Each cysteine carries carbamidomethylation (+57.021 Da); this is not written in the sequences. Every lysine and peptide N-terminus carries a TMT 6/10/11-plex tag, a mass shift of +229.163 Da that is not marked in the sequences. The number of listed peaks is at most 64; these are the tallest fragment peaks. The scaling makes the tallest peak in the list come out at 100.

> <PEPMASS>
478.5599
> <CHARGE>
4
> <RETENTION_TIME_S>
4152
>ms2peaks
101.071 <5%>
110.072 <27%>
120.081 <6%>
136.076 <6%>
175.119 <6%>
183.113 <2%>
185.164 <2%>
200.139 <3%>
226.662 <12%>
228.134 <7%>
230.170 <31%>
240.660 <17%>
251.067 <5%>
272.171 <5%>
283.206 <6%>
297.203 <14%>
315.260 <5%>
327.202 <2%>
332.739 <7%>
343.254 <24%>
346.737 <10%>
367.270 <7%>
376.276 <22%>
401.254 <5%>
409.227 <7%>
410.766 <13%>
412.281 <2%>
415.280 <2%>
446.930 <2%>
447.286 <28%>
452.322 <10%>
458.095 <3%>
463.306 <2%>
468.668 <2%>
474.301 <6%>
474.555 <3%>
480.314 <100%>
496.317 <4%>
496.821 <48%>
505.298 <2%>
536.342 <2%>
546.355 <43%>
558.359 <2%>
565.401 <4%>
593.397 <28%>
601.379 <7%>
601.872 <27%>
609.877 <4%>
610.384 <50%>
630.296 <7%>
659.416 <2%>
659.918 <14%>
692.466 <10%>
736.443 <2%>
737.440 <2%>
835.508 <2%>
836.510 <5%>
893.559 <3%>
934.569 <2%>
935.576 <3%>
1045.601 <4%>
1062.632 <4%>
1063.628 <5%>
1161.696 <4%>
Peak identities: 101.07 is immonium Q; 110.07 is immonium H; 200.14 is int(VQ-CO); 228.13 is int(VQ); 230.17 is whole tag; 240.66 is b2++; 297.20 is b3++; 315.26 is a1; 327.20 is int(VQV); 343.25 is b1; 346.74 is b4++; 367.27 is y2++; 376.28 is y1; 410.77 is b5++; 447.29 is y3++; 452.32 is a2; 474.30 is precursor-NH3++++; 474.56 is precursor-NH3++++ M+1; 480.31 is b2; 496.82 is y4++; 546.36 is y5++; 565.40 is a3; 593.40 is b3; 601.87 is y6-NH3++; 610.38 is y6++; 659.92 is y7++; 692.47 is b4; 893.56 is y3
Assignment: LHIVQVVCKK
Estimated confidence: 0.99
Modifications: only the fixed ones | Formula: C79[13C]12H158N19[15N]3O19S | Calculated monoisotopic mass: 1910.2108 Da | Error: -0.2 ppm | Explained intensity: 80% | Species: Mus musculus | Precursor neutral mass: 1910.210 Da | Order taken from the database: none

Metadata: Biological source: Mus musculus. Protein cleavage by trypsin. MS/MS acquired on Q Exactive.